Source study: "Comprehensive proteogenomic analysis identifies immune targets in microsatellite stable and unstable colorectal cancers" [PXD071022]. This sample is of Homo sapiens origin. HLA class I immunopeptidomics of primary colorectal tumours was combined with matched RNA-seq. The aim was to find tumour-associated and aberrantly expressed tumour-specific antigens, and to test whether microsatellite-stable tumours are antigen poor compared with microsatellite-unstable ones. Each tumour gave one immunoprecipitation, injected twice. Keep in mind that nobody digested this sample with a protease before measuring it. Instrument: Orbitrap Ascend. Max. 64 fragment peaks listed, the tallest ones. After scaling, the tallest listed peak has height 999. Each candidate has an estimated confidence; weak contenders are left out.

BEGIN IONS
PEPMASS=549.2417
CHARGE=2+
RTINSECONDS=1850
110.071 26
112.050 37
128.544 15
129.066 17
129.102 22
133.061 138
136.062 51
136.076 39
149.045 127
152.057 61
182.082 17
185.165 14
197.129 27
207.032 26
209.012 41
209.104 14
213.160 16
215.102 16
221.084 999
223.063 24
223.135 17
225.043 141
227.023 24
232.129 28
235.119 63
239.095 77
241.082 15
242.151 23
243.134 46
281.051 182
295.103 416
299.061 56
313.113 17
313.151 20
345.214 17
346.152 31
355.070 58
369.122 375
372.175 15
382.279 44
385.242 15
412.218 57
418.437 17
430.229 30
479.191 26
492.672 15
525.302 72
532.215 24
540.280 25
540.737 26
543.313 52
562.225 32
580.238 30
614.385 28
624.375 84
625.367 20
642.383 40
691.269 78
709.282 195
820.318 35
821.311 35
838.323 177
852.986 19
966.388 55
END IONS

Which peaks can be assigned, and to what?
b6	709.28
b7	838.32
b6-H2O	691.27
b2	235.12
b8	966.39
y2-NH3	243.13
b7-H2O	820.32
b5-H2O	562.23
b3-H2O	346.15
b5	580.24
H immonium	110.07
b4	479.19
y2-H2O	242.15
y3-NH3	372.18

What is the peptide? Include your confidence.
HPEDTEEQL (confidence 99%)

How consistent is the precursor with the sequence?
Against the calculated m/z of 549.2409, the error is +1.4 ppm.

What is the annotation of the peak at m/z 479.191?
Peak at m/z 479.191, assigned b4: the first 4 residues (HPED), charge 1+.